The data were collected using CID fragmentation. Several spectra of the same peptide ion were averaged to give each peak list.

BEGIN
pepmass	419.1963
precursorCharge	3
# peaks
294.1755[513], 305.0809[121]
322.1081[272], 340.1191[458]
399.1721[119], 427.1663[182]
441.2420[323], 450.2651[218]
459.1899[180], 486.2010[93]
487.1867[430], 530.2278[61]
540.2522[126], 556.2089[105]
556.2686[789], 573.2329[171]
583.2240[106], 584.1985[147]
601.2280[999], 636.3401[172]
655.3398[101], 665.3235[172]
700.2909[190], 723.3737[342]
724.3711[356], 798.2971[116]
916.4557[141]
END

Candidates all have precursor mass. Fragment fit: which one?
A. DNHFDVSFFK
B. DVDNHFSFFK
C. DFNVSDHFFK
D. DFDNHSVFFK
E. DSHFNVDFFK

E, which is DSHFNVDFFK.

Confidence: very high
Ion assignments: [(294.1755, "y2 +FK"), (441.2420, "y3 +F"), (556.2686, "y4 +D"), (655.3398, "y5 +V"), (916.4557, "y7 +FN"), (340.1191, "b3 +DSH"), (487.1867, "b4 +F"), (601.2280, "b5 +N"), (700.2909, "b6 +V"), (322.1081, "b3-H2O"), (583.2240, "b5-H2O"), (584.1985, "b5-NH3"), (798.2971, "b7-NH3"), (459.1899, "a4"), (573.2329, "a5"), (399.1721, "int. HFN"), (486.2010, "int. SHFN")]